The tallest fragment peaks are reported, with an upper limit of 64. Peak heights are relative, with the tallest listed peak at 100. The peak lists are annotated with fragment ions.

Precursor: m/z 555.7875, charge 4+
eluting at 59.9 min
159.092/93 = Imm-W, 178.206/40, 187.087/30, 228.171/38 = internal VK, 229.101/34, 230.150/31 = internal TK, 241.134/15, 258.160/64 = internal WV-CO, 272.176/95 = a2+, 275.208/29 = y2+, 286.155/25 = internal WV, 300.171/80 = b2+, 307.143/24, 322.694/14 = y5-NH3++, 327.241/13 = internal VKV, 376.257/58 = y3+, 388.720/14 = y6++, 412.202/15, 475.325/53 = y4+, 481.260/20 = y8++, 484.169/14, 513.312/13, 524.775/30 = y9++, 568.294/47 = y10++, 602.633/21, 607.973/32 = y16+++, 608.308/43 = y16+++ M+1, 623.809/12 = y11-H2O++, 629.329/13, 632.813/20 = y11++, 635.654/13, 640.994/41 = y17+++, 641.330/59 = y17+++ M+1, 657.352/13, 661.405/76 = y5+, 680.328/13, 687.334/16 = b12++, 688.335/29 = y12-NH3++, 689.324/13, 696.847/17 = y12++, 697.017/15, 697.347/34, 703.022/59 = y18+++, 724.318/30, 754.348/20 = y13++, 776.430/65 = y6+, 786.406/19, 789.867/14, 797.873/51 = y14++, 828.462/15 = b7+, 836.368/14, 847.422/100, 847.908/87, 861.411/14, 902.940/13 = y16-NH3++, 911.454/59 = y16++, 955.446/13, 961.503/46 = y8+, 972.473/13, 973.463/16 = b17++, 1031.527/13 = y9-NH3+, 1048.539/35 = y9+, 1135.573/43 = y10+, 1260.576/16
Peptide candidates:
1. IWVKVSDQESSNADWVTKK (0.99)
Modifications: none; Chemical formula: C99H154N26O32; Calculated mass: 2219.1222 Da; Precursor error: -0.6 ppm; Matched intensity: 70%; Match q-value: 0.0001; Neutral mass: 2219.121 Da

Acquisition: Species sampled: Macaca mulatta. Experimental condition: material: depleted plasma; health: cortical injury of primary motor cortex; time: 14 days after injury (before second infusion). Digested with trypsin. Fragmentation by HCD; spectra measured on Orbitrap Fusion Lumos.